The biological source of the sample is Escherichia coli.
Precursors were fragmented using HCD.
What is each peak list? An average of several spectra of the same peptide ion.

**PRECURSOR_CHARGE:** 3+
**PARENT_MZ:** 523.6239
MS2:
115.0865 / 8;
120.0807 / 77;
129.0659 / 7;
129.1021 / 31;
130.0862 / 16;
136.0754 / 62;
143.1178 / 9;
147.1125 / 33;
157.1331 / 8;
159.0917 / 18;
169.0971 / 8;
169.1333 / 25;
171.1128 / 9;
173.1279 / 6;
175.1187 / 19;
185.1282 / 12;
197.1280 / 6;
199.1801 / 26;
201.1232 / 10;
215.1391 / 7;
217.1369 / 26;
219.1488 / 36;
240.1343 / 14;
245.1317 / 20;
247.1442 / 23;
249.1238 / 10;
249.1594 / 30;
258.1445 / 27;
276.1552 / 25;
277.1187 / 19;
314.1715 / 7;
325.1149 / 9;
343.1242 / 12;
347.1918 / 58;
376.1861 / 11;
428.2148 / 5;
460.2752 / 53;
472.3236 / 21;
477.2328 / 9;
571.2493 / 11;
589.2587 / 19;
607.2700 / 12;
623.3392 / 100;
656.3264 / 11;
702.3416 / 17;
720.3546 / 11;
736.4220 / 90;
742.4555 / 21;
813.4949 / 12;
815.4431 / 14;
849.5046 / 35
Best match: VFESGSILLYLAEK
Conf.: 0.99
Not ruled out: -
Mods: none | Chemical formula: C74H117N15O22 | Matched intensity: 70% | Protein: Disulfide-bond oxidoreductase YghU (yghU, Q46845) | Location: 115-128 | Protein's organism: Escherichia coli | Order not shown by the fragments: V1-F2, S4-S6
Fragment ions: [(120.0807, "F immonium"), (129.1021, "y1-H2O"), (130.0862, "y1-NH3"), (136.0754, "Y immonium"), (147.1125, "y1"), (157.1331, "int. LA-CO"), (173.1279, "int. SI-CO"), (185.1282, "int. LA"), (201.1232, "int. SI"), (219.1488, "a2"), (247.1442, "b2"), (249.1238, "int. FE-CO"), (258.1445, "y2-H2O"), (276.1552, "y2"), (277.1187, "int. FE"), (314.1715, "int. LAE"), (347.1918, "y3"), (376.1861, "b3"), (460.2752, "y4"), (477.2328, "int. YLAE"), (589.2587, "b6-H2O"), (607.2700, "b6"), (623.3392, "y5"), (702.3416, "b7-H2O"), (720.3546, "b7"), (736.4220, "y6"), (849.5046, "y7")]